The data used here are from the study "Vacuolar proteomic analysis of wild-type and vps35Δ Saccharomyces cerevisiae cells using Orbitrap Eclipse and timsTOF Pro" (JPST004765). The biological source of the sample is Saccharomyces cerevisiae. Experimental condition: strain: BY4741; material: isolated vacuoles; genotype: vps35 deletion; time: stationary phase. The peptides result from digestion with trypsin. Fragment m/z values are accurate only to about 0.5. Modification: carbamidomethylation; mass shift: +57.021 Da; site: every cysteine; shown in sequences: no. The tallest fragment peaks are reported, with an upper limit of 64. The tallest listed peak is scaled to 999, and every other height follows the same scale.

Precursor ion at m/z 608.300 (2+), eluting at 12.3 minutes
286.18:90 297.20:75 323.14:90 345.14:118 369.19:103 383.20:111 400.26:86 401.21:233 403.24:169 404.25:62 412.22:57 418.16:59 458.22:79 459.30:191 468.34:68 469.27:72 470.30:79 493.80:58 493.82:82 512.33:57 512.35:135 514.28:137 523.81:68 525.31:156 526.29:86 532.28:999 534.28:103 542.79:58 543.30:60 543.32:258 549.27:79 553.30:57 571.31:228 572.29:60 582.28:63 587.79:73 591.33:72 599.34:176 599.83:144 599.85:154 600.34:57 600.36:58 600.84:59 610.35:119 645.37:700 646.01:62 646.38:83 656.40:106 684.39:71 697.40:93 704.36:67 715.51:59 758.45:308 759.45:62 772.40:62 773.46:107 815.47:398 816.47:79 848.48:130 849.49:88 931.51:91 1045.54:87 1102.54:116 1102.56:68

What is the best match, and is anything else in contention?
LGDDGLIENNR (firm)

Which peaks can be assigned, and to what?
y4 532.28
y5 645.37
y7 815.47
y6 758.45
b4 401.21
b6 571.31
precursor-18(2+) 599.34
y3 403.24
y4-18 or y9-18(2+) 514.28
y10 1102.54
b4-18 383.20
a7 656.40
y5(2+) 323.14
b3 286.18
y9 1045.54
b5 458.22
y7 iso1 816.47
b7 684.39
y3 iso1 404.25
y6 iso1 759.45
b6 iso1 572.29
b6-18 553.30

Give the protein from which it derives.
VPS10 homolog 1 (VTH1, P40438), residues 1409 to 1419 (other genes whose proteins hold it: 2).

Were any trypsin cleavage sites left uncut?
The peptide contains none.